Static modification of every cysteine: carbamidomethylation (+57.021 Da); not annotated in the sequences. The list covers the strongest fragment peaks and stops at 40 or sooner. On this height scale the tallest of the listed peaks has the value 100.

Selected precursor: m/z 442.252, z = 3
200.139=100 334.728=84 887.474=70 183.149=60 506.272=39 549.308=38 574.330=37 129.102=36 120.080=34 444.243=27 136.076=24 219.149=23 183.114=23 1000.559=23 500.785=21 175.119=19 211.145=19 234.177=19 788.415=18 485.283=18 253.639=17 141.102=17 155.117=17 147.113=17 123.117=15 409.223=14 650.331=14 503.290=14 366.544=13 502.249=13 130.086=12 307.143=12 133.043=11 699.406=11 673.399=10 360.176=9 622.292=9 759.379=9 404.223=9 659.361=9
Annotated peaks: {"y1-H2O+": 129.102, "y1-NH3+": 130.086, "immonium C(cam)": 133.043, "y1+": 147.113, "a2+": 200.139, "y2+": 307.143, "y9+++": 366.544, "y7++": 444.243, "y8++": 500.785, "y9++": 549.308, "y5+": 659.361, "y6+": 788.415, "y7+": 887.474, "y8+": 1000.559}
Possible sequences:
* NLPIVERPVCK | 0.50
* NLPLVERPVCK | 0.50
Neutral mass: 1323.734 Da

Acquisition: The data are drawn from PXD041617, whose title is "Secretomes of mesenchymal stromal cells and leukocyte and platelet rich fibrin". Sample organism: Homo sapiens. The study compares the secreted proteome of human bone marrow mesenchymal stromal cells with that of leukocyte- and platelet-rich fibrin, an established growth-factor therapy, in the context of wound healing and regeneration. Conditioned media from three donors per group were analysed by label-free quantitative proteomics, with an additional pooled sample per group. The sample: material: L-PRF conditioned medium; extract: conditioned medium, 3 kDa ultrafiltration. The proteins had been digested by trypsin. Precursors were fragmented using HCD; instrument: LTQ Orbitrap Elite.